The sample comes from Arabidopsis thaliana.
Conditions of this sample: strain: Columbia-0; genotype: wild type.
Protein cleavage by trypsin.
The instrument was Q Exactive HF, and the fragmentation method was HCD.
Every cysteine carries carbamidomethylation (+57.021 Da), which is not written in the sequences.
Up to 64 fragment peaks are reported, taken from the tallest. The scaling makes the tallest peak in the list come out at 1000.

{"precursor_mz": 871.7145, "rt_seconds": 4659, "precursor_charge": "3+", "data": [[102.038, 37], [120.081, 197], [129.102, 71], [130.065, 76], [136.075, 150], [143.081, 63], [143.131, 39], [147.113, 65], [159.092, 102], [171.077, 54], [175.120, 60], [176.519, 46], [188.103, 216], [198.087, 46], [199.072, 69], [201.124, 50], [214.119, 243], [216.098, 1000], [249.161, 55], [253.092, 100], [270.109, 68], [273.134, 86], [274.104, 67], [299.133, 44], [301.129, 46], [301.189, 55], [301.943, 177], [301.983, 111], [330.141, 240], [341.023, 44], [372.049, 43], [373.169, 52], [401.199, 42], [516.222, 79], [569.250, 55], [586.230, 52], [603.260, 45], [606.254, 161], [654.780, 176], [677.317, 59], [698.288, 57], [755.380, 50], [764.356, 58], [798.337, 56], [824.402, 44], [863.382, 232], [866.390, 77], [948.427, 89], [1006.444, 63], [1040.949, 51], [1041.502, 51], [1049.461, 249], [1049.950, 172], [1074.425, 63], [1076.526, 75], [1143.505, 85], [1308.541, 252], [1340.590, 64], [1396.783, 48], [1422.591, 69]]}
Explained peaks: imm Y 136.075; imm W 159.092; y1 175.120; a2 188.103; b2-H2O 198.087; b2-NH3 199.072; b2 216.098; internal NW-CO 273.134; internal SDA 274.104; internal NW 301.129; b3 330.141; b4 516.222; y4 569.250; b5-NH3 586.230; b5 603.260; y9²⁺ 606.254; y10²⁺ 654.780; y5 698.288; y12-NH3²⁺ 798.337; y13²⁺ 863.382; y15²⁺ 948.427; y17-NH3²⁺ 1040.949; y17²⁺ 1049.461; b18-NH3²⁺ 1049.950; y8 1074.425; y10 1308.541; y11 1422.591
Sequences that fit:
1. NTNWSDAVLW(+3.99)NPHTQM(+15.99)EACYR (prob. 85%)
Formula: C111H161N33O37S2 | Share of listed intensity explained: 62% | Backbone bonds with an ion: 13 of 20 | Measured neutral mass: 2612.122 Da